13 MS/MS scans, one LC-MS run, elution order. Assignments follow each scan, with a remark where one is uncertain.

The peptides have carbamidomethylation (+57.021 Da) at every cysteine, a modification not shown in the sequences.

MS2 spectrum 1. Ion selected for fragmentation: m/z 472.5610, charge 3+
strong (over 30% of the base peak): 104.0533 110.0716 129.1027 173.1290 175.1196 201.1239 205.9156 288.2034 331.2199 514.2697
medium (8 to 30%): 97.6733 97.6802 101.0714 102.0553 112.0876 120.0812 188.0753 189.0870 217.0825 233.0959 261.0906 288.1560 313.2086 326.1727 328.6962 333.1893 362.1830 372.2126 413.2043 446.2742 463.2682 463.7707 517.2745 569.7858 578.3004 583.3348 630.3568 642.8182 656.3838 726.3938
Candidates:
- MEQPEAARAQER [more likely than not]
Peak identities: imm Q (101.0714), imm E (102.0553), imm M (104.0533), imm R-17 (112.0876), y1 (175.1196), a2 (233.0959), b2 (261.0906), y9(2+) (514.2697), y10-17(2+) (569.7858), y10(2+) (578.3004), y11(2+) (642.8182)

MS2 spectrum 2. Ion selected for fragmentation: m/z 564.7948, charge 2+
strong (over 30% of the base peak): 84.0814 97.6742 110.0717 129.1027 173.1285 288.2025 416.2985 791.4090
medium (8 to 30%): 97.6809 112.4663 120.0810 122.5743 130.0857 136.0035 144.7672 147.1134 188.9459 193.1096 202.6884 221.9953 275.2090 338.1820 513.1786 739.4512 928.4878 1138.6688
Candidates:
- TVHMEDIRK [highly likely]
Peak identities: imm K-17 (84.0814), imm H (110.0717), y1-18 (129.1027), y1-17 (130.0857), y1 (147.1134), a2 (173.1285), b3 (338.1820), y3 (416.2985), int. HMED (513.1786), y6 (791.4090)

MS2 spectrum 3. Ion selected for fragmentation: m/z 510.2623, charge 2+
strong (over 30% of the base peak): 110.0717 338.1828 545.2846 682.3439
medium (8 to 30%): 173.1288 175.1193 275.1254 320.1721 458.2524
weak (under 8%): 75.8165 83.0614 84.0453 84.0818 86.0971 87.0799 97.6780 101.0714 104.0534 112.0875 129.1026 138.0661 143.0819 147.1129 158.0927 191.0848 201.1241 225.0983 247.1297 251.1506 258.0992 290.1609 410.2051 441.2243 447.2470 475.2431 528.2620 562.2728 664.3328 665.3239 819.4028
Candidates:
- SLHHSPWR [almost certain]
Peak identities: imm L/I (86.0971), imm H (110.0717), imm R-17 (112.0875), y1-17 (158.0927), a2 (173.1288), y1 (175.1193), b2 (201.1241), int. HS (225.0983), int. HH-28 (247.1297), int. LH (251.1506), int. HH (275.1254), b3-18 (320.1721), b3 (338.1828), y6(2+) (410.2051), y3-17 (441.2243), a4 (447.2470), y3 (458.2524), b4 (475.2431), y4-17 (528.2620), y4 (545.2846), b5 (562.2728), y5-18 (664.3328), y5-17 (665.3239), y5 (682.3439), y6 (819.4028)

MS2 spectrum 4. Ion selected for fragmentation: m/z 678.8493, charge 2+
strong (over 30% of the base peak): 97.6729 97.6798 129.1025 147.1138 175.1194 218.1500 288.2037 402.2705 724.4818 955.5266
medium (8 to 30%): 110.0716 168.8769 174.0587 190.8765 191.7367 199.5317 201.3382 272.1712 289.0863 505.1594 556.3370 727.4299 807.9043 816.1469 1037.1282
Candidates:
- [+42.0106]-MDSEQPKKVPR [more likely than not]
Peak identities: b1 (174.0587), y1 (175.1194), y2 (272.1712), b2 (289.0863), b4 (505.1594), y6 (724.4818)

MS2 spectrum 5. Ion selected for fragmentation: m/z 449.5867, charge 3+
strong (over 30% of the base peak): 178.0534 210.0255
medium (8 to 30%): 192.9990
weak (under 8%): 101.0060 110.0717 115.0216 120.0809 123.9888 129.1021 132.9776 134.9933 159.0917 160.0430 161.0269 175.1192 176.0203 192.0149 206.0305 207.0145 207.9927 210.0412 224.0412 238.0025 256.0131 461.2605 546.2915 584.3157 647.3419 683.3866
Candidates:
- VREQAVWFRR [highly likely]
Peak identities: b2-17(2+) (120.0809), imm W (159.0917), y1 (175.1192), y3-17 (461.2605), y8(2+) (546.2915), b5 (584.3157), y4-17 (647.3419), b6 (683.3866)

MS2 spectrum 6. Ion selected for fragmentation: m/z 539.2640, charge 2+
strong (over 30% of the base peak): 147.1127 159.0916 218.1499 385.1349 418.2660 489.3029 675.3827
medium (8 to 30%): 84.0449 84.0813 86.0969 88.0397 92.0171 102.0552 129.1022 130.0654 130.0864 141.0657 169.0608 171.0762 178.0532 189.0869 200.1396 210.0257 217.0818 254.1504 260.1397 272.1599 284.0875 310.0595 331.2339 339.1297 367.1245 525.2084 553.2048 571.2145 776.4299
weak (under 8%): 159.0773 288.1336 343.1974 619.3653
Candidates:
- EGDTVGVSWK [highly likely]
Peak identities: imm E-18 (84.0449), imm K-17 (84.0813), imm D (88.0397), a1 (102.0552), y1-18 (129.1022), y1-17 (130.0864), y1 (147.1127), a2 (159.0773), imm W (159.0916), b2-18 (169.0608), b3-18 (284.0875), int. VGVS (343.1974), b4-18 (385.1349), y6 (675.3827), y7 (776.4299)

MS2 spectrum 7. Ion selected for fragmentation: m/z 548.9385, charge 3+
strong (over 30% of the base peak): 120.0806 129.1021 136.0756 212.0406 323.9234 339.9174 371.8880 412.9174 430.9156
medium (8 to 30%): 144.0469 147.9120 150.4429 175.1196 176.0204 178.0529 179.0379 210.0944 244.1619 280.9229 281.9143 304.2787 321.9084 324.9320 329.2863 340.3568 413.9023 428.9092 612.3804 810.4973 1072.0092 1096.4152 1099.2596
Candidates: none found

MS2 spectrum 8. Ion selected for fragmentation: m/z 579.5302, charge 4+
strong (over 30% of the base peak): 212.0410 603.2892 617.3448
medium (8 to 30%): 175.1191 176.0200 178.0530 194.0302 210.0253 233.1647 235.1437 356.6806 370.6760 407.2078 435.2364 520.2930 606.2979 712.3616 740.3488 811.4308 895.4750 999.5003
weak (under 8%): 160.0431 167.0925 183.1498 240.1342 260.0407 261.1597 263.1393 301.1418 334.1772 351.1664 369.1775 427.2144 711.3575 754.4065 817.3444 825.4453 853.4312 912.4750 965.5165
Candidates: unidentified
Some peaks fit a peptide that may have been co-isolated: GRYPEHLFADESTGHPIMTR, charge 4, m/z 579.28; its peaks: y1 (175.1191), y3 (407.2078), y4 (520.2930), b5 (603.2892), y5 (617.3448), b6 (740.3488), y6 (754.4065), b7 (853.4312), y8 (912.4750), y9 (999.5003)

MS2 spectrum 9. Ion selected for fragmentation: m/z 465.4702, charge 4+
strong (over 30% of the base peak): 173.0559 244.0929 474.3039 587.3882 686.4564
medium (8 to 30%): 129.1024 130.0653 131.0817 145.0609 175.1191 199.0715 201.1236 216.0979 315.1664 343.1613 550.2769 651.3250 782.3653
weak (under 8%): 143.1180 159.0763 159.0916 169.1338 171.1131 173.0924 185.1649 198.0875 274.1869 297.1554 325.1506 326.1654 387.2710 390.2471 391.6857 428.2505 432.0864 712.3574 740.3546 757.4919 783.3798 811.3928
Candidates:
- GTFKDWNDLMTCSKR [highly likely]
Peak identities: a2 (131.0817), b2 (159.0763), imm W (159.0916), y1 (175.1191), y5(2+) (326.1654), y3 (390.2471), y6(2+) (391.6857), y4 (550.2769), y5 (651.3250), y6 (782.3653)

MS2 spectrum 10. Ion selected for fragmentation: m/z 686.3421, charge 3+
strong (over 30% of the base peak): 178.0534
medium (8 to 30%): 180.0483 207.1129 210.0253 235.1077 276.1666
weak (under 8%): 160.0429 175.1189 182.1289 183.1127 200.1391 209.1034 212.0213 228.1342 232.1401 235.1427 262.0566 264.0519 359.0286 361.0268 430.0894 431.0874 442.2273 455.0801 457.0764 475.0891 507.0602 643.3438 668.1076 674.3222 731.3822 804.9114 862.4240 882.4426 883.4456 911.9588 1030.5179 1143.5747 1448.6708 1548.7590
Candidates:
- AYVDFSSTKRVEPWDTR [highly likely]
Peak identities: y1 (175.1189), a2 (207.1129), b2 (235.1077), y2 (276.1666), y5 (674.3222), y12(2+) (731.3822), y13(2+) (804.9114), y14(2+) (862.4240), y15(2+) (911.9588)

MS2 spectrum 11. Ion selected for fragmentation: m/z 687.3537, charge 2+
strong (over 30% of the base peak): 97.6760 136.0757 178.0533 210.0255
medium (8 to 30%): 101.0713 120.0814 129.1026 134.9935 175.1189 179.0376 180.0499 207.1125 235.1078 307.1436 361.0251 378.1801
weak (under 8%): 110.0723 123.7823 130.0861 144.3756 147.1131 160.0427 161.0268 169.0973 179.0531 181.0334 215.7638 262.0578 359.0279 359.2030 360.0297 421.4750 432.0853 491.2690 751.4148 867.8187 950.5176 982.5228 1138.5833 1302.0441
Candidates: no peptide assigned

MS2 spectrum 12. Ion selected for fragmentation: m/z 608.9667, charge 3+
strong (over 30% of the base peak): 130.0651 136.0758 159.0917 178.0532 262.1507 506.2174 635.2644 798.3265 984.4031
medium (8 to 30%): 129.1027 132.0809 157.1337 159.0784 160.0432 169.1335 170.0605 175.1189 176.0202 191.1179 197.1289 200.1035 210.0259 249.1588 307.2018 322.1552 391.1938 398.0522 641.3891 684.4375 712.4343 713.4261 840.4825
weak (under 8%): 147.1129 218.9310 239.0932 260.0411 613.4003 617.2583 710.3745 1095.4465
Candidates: none found
Some peaks fit a peptide that may have been co-isolated: KRGWLAQWYEDESR, charge 3, m/z 608.63; its peaks: y1 (175.1189), y2 (262.1507), y3 (391.1938), y4 (506.2174), y5 (635.2644), b5 (641.3891), y6 (798.3265), b7 (840.4825), y7 (984.4031)

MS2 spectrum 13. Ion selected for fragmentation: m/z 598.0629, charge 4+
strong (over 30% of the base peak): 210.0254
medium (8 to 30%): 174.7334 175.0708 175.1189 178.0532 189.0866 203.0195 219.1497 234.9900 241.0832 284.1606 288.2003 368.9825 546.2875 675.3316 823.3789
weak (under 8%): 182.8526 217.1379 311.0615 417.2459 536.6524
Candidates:
- TSLAEEKLLQMIASAQEEELR [highly likely]
Peak identities: y1 (175.1189), b2 (189.0866), b3-18 (284.1606), y2 (288.2003), y3 (417.2459), y4 (546.2875), y5 (675.3316)

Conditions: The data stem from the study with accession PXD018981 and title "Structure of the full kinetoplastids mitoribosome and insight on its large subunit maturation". The study's record names Leishmania tarentolae and Trypanosoma cruzi cruzi. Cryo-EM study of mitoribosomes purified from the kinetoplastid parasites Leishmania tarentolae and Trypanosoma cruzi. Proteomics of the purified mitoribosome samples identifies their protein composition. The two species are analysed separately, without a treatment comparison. Peptides were produced with trypsin as the protease. Fragmentation: HCD; instrument: Q Exactive.